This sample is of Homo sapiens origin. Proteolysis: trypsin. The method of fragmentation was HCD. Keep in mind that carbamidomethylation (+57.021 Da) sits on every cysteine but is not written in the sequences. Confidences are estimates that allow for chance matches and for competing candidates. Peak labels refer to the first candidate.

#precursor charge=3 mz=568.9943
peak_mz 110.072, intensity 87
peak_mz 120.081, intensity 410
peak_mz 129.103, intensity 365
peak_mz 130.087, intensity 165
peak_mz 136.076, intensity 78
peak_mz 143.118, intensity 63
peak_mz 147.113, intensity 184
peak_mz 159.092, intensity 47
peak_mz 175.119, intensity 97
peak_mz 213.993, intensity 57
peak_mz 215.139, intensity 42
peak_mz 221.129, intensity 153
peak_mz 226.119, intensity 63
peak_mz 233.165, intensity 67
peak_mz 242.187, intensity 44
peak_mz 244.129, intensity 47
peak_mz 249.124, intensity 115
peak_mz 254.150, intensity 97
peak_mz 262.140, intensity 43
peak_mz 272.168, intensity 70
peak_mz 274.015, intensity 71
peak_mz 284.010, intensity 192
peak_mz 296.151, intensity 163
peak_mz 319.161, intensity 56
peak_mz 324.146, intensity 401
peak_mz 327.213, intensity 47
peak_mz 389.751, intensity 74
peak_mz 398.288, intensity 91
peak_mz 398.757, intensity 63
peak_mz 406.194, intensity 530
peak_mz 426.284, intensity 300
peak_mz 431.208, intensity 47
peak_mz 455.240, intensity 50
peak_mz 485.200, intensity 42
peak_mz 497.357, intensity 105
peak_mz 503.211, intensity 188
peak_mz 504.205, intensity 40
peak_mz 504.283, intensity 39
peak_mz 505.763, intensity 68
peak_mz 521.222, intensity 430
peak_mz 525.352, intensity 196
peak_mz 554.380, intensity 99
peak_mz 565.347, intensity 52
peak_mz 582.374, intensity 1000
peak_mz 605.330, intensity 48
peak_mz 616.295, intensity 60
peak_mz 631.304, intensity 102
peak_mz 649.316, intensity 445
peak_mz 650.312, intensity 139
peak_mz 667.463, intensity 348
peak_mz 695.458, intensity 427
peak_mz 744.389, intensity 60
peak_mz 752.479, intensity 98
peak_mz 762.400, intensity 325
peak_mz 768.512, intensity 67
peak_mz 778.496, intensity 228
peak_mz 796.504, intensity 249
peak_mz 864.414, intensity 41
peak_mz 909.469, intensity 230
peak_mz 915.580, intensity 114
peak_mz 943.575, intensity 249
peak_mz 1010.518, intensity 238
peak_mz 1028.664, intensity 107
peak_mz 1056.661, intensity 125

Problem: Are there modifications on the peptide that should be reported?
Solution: No, none to report.

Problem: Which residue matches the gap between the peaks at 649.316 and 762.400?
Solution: With a residue mass of 113.084, leucine or isoleucine (L/I) matches the gap of 113.084.

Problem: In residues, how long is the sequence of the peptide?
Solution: Peptide length = 16 residues.

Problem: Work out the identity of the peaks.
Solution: 582.374 [b6], 406.194 [y4], 649.316 [y6], 521.222 [y5], 695.458 [b7], 120.081 [imm(F)], 129.103 [y1-H2O], 667.463 [a7], 762.400 [y7], 426.284 [b4], 943.575 [b9], 796.504 [b8], 1010.518 [y9], 909.469 [y8], 778.496 [b8-H2O], 525.352 [b5], 503.211 [y5-H2O], 147.113 [y1], 130.087 [y1-NH3], 221.129 [int TF-CO], 1056.661 [b10], 249.124 [int TF], 915.580 [a9], 1028.664 [a10], 497.357 [a5], 631.304 [y6-H2O], 554.380 [a6], 398.288 [a4], 389.751 [b8-H2O++], 505.763 [y9++], 768.512 [a8], 398.757 [b8++], 744.389 [y7-H2O], 319.161 [y3], 565.347 [b6-NH3], 455.240 [y8++], 244.129 [y2-H2O], 327.213 [b3], 242.187 [int IK], 262.140 [y2], 215.139 [int IT], 504.283 [int FIKD]

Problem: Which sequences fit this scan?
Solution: RGLVVGITFIKDSGDK
Reliability: 0.99
Other candidates: -

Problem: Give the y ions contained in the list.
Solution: y1, y2, y3, y4, y5, y6, y7, y8 and y9.

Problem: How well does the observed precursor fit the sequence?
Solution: The m/z should be 568.9929 in theory, so the error is +2.4 ppm.